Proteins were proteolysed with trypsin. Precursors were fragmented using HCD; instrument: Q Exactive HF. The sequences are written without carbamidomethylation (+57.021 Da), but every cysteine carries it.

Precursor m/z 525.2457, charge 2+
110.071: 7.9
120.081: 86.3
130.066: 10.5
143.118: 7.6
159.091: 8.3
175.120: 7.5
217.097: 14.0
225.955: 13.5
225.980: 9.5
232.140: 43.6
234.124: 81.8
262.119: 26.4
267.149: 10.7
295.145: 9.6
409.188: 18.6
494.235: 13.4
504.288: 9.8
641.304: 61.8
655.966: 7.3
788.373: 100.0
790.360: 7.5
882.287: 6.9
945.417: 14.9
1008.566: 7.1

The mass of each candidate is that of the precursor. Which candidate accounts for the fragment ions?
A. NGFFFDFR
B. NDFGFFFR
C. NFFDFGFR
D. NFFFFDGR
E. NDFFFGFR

D, that is, NFFFFDGR. Totals of matched b and y ions: 1 for A, 1 for B, 5 for C, 7 for D and 1 for E.

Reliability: almost certain
Ions assigned: 788.373 = y6, 120.081 = imm. F, 234.124 = a2, 641.304 = y5, 232.140 = y2, 262.119 = b2, 409.188 = b3, 494.235 = y4, 267.149 = internal-FF-CO, 295.145 = internal-FF, 175.120 = y1